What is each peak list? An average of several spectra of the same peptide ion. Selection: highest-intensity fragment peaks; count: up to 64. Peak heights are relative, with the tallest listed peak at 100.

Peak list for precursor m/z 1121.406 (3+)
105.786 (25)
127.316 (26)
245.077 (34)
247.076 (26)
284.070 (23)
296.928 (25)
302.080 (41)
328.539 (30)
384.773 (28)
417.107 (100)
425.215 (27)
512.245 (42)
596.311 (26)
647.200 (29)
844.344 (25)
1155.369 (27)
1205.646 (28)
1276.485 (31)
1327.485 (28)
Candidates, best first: {"C[+39.9949]SADETPVC[+57.0215]C[+57.0215]C[+57.0215]MDVGTIM[+15.9949]DN[+0.9840]SDC[+57.0215]TASYSR": "tentative, 55%", "C[+39.9949]SADETPVC[+57.0215]C[+57.0215]C[+57.0215]M[+15.9949]DVGTIMDN[+0.9840]SDC[+57.0215]TASYSR": "speculative, 35%"}
Species: Escherichia coli
Identified fragments for the first candidate:
- 425.215: y3 +YSR
- 512.245: y4 +S
- 1276.485: y11
- 302.080: b3 +C[+39.9949]SA
- 417.107: b4 +D
- 647.200: b6 +ET
- 284.070: b3-H2O
- 245.077: int(DE)
- 247.076: int(MD)

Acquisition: Source species: Escherichia coli. Which fragmentation method? HCD.